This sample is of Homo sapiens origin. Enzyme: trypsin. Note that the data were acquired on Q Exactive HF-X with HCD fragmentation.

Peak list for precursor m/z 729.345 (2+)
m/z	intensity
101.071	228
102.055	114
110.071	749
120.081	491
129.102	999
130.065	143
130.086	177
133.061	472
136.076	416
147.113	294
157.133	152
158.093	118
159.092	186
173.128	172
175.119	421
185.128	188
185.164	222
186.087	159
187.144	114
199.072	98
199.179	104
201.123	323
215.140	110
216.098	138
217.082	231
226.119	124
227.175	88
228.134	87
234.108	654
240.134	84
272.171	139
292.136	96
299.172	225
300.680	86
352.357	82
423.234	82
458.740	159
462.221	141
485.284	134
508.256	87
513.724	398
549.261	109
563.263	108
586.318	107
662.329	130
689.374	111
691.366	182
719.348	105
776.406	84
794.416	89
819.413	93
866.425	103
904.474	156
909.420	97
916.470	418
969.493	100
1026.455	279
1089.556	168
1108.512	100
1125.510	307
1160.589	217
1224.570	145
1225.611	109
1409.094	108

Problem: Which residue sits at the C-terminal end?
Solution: That is asparagine (N).

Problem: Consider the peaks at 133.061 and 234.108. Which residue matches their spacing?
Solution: For a gap of 101.047, the match is threonine (T), with residue mass 101.048.

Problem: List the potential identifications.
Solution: {"PGHLQEGFGCVVTN": "99%"}

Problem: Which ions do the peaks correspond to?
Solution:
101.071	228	immonium Q
102.055	114	immonium E
110.071	749	immonium H
120.081	491	immonium F
129.102	999	none
130.065	143	none
130.086	177	none
133.061	472	y1
136.076	416	none
147.113	294	none
157.133	152	none
158.093	118	none
159.092	186	none
173.128	172	none
175.119	421	none
185.128	188	none
185.164	222	none
186.087	159	none
187.144	114	none
199.072	98	none
199.179	104	none
201.123	323	none
215.140	110	none
216.098	138	y2-H2O
217.082	231	y2-NH3
226.119	124	none
227.175	88	none
228.134	87	none
234.108	654	y2
240.134	84	none
272.171	139	none
292.136	96	b3
299.172	225	none
300.680	86	none
352.357	82	none
423.234	82	none
458.740	159	none
462.221	141	b9++
485.284	134	none
508.256	87	none
513.724	398	b10++
549.261	109	none
563.263	108	b11++
586.318	107	none
662.329	130	b6
689.374	111	none
691.366	182	none
719.348	105	b7
776.406	84	none
794.416	89	none
819.413	93	none
866.425	103	b8
904.474	156	none
909.420	97	none
916.470	418	none
969.493	100	none
1026.455	279	b10
1089.556	168	none
1108.512	100	none
1125.510	307	b11
1160.589	217	none
1224.570	145	b12
1225.611	109	none
1409.094	108	none

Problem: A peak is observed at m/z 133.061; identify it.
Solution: m/z 133.061 is y1: the last residue (N), charge 1+.

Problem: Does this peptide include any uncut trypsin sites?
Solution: None.